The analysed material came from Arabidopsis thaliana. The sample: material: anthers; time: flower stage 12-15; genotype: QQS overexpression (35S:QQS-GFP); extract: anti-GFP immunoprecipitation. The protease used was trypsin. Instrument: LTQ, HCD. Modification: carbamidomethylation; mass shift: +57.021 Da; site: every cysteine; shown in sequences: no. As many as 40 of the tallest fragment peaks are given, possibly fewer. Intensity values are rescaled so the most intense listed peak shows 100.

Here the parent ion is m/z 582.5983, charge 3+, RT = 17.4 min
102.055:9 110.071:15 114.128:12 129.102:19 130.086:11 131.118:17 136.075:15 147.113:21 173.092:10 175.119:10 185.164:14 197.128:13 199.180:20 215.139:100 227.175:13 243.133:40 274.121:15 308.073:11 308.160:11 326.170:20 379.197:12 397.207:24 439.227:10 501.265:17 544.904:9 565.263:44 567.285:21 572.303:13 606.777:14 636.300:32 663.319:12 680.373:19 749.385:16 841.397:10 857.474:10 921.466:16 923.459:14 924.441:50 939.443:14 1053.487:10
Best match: ICM[+15.9949]LGDAQHVEEAEK - 90%
PTMs: oxidation on M3
Molecular formula: C71H116N20O27S2
Calculated monoisotopic mass: 1744.7760 Da
Precursor error: -1.7 ppm
Matched intensity: 18%
Cleavages seen: 6 of 14
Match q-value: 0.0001
Stretches of unproven order: G5-Q8, H9-E14
Fragment matches:
102.055  imm E
110.071  imm H
129.102  y(1)-18
130.086  y(1)-17
147.113  y(1)
274.121  b(2)
544.904  y(14)^3
606.777  y(11)^2
663.319  y(12)^2
841.397  y(7)